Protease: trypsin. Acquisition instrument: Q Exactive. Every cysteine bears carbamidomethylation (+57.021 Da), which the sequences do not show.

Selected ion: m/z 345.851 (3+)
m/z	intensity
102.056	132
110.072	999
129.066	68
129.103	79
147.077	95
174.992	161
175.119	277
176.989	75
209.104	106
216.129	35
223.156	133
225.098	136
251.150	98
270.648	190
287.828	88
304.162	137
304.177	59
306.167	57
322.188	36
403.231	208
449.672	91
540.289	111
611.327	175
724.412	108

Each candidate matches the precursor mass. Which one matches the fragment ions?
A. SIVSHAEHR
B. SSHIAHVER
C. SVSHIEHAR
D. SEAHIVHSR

Option B. Counting the matched b and y ions gives 1 for A, 8 for B, 1 for C and 1 for D.

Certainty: very high
Matched peaks: 102.056 = Imm-E, 110.072 = Imm-H, 147.077 = a2, 175.119 = y1, 209.104 = AH internal, 223.156 = HI-CO internal, 225.098 = SH internal, 251.150 = HI internal, 270.648 = y4^2+, 287.828 = y7^3+, 304.162 = y2, 306.167 = y5^2+, 322.188 = HIA internal, 403.231 = y3, 540.289 = y4, 611.327 = y5, 724.412 = y6